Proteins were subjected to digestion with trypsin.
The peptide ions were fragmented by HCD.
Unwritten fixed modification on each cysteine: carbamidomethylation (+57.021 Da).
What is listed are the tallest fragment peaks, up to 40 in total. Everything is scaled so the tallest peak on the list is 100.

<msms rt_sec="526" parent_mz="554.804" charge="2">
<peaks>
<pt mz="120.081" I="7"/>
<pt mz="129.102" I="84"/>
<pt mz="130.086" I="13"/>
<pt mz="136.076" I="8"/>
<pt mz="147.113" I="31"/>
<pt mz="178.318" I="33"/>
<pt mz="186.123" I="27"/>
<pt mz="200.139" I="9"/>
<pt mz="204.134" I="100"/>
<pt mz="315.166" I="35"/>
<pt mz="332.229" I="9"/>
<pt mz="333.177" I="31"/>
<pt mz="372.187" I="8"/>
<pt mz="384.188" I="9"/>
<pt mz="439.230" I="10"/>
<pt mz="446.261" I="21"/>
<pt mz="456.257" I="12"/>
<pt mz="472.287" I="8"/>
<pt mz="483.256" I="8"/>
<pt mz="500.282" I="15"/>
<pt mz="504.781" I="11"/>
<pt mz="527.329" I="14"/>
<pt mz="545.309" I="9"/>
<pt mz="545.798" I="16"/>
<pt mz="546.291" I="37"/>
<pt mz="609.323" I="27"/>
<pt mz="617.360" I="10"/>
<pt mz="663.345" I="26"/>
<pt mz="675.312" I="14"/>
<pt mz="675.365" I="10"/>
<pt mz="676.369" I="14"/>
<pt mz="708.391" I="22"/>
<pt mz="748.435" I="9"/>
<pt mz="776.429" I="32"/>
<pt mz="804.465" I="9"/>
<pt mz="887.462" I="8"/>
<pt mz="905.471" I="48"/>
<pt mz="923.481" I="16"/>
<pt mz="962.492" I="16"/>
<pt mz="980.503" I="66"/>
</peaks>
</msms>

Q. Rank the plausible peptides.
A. KGSQVYIEGK
ID confidence: near certain
Also possible: n/a

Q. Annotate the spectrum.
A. 129.10 (y1-H2O), 130.09 (y1-NH3), 136.08 (imm(Y)), 147.11 (y1), 186.12 (b2), 204.13 (y2), 315.17 (y3-H2O), 333.18 (y3), 372.19 (internal-GSQV), 384.19 (b4-NH3), 446.26 (y4), 472.29 (a5), 483.26 (b5-NH3), 500.28 (b5), 545.80 (p-H2O^2), 546.29 (p-NH3^2), 609.32 (y5), 663.35 (b6), 708.39 (y6), 748.44 (a7), 776.43 (b7), 887.46 (b8-H2O), 905.47 (b8), 923.48 (y8), 962.49 (b9), 980.50 (y9)

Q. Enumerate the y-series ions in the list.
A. y1, y2, y3, y4, y5, y6, y8 and y9.

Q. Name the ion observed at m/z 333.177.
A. That's y3 at m/z 333.177, in other words the last 3 residues (EGK), charge 1+.

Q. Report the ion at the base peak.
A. You are looking at y2 at m/z 204.134, which corresponds to the last 2 residues (GK), charge 1+.